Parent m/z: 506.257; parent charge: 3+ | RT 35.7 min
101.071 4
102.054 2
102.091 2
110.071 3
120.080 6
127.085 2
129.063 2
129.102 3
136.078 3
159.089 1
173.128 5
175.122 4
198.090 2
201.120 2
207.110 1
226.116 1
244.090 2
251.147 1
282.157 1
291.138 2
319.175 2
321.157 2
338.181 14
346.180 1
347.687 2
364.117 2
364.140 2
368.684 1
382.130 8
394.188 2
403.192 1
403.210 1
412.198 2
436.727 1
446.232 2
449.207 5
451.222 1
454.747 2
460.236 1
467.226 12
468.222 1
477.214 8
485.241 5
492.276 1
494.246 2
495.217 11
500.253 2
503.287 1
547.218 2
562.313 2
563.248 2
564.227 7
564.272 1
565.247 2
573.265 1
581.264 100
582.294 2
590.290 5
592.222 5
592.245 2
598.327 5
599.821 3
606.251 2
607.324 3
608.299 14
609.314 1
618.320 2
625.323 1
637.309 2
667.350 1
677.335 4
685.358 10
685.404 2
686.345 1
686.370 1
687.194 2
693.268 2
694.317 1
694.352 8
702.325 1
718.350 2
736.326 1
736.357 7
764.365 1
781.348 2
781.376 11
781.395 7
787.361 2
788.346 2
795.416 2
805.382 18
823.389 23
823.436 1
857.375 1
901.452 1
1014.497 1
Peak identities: 101.071 imm Q; 102.054 a1+; 110.071 imm H; 136.078 imm Y; 175.122 y1+; 244.090 int NE; 251.147 int HL; 291.138 y4++; 321.157 y2-NH3+; 338.181 y2+; 368.684 b6++; 382.130 b3+; 403.192 b7-H2O++; 412.198 b7++; 449.207 y3-H2O+; 467.226 y3+; 477.214 b4-H2O+; 495.217 b4+; 500.253 p-H2O+++; 563.248 y4-H2O+; 581.264 y4+; 590.290 b10++; 608.299 b5+; 694.352 y5+; 718.350 b6-H2O+; 736.357 b6+; 764.365 y6-NH3+; 781.376 y6+; 805.382 b7-H2O+; 823.389 b7+
Top hit: EDHLLQSINEYR - 99%
PTMs: none
Elemental formula: C65H101N19O23
Calculated monoisotopic mass: 1515.7318 Da
Order not fixed by the main ion series: E1-H3

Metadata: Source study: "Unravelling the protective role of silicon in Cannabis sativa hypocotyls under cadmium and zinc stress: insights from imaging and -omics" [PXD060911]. The sample comes from Cannabis sativa. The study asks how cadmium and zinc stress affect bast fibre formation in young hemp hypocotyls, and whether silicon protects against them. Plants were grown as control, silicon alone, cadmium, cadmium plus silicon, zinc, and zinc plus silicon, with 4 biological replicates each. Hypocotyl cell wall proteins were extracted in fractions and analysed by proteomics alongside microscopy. Sample conditions: material: hypocotyl; treatment: cadmium + silicon. Proteins were proteolysed with trypsin. Fragmentation: CID; instrument: TripleTOF 6600.